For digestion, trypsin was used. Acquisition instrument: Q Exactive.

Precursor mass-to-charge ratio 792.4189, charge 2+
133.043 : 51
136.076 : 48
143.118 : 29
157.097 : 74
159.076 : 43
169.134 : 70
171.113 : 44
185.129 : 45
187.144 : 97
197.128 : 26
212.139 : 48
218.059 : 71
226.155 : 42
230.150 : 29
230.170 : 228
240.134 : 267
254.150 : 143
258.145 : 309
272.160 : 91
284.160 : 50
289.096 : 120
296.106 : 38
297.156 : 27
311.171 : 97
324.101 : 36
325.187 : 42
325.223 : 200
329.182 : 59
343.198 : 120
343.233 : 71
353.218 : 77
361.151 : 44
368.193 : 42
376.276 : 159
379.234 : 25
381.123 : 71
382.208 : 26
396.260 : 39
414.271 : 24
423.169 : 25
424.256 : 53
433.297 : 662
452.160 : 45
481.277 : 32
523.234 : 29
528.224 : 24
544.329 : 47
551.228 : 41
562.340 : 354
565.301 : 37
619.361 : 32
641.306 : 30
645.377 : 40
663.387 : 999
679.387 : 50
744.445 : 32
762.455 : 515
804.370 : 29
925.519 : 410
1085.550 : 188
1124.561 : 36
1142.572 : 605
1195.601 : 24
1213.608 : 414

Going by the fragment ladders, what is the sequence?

The precursor m/z of 792.4189 at charge 2+ translates to a neutral mass of 1582.823 Da.

y series | from C-terminus | start H2O + H+ (19.018):
y1 376.276: +357.258 = K(+229.16)
y2 433.297: +57.021 = G
y3 562.340: +129.043 = E
y4 663.387: +101.047 = T
y5 762.455: +99.068 = V
y6 925.519: +163.064 = Y
y7 1085.550: +160.031 = C(+57.02)
y8 1142.572: +57.022 = G
y9 1213.608: +71.036 = A
From the end of the y ladder to the whole peptide (MH+): 370.22 = an unresolved gap

b ladder (N-terminus first), start = proton (1.007):
b? 157.097: +156.090 = a gap that fits R, or G + V (order open)
b? 258.145: +101.048 = T

From b 258.145, y 1213.608 and the neutral mass: 113.08 = L/I

Partial sequence: {156.090}TLAGC[Carbamidomethyl]YVTEGK[TMT6plex]. Leu and Ile weigh the same, so both are written L.

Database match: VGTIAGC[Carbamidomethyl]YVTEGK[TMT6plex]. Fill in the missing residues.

156.090: VG, 156.090 by calculation
Total: 1582.823 Da calculated, 1582.823 Da from the precursor.

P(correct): 99%
What each peak is: 133.043: C(cam) immonium, 136.076: Y immonium, 157.097: b2, 159.076: int(GT), 185.129: int(IA), 218.059: int(GC[Carbamidomethyl]), 230.150: a3, 230.170: whole tag, 240.134: b3-18, 254.150: int(GTI-18), 258.145: b3, 272.160: int(GTI), 289.096: int(AGC[Carbamidomethyl]), 296.106: int(C[Carbamidomethyl]Y-28), 324.101: int(C[Carbamidomethyl]Y), 343.198: int(GTIA), 353.218: b4-18, 376.276: y1, 381.123: int(GC[Carbamidomethyl]Y), 423.169: int(C[Carbamidomethyl]YV), 424.256: b5-18, 433.297: y2, 452.160: int(AGC[Carbamidomethyl]Y), 481.277: b6-18, 544.329: y3-18, 562.340: y3, 641.306: b7-18, 645.377: y4-18, 663.387: y4, 744.445: y5-18, 762.455: y5, 804.370: b8-18, 925.519: y6, 1085.550: y7, 1124.561: y8-18, 1142.572: y8, 1195.601: y9-18, 1213.608: y9